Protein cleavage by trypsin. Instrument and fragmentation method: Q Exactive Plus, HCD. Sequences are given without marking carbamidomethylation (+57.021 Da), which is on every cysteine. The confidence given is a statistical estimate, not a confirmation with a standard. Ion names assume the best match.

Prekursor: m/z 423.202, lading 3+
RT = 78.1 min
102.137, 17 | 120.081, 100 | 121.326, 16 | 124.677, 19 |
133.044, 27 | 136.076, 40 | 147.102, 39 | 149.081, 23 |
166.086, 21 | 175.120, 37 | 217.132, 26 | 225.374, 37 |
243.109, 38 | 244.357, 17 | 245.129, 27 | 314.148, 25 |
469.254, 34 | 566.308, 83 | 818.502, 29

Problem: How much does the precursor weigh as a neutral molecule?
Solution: A neutral mass of 1266.584 Da follows from (m/z − 1.00728) × 3.

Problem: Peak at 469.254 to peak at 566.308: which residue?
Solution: Spacing 97.054 -> proline (P), residue mass 97.053.

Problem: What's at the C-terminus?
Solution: Arginine (R)

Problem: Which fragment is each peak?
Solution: 175.12 y1+, 469.25 y3+, 566.31 y4+, 243.11 b2+, 314.15 b3+, 217.13 int. PF-CO, 245.13 int. PF, 120.08 immonium F, 133.04 immonium C(cam)

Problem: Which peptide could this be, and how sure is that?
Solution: NQADCIPFFR - 0.99

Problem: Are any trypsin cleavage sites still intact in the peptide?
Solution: None were missed.

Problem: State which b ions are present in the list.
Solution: b2 and b3.

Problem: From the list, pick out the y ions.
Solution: y1, y3 and y4.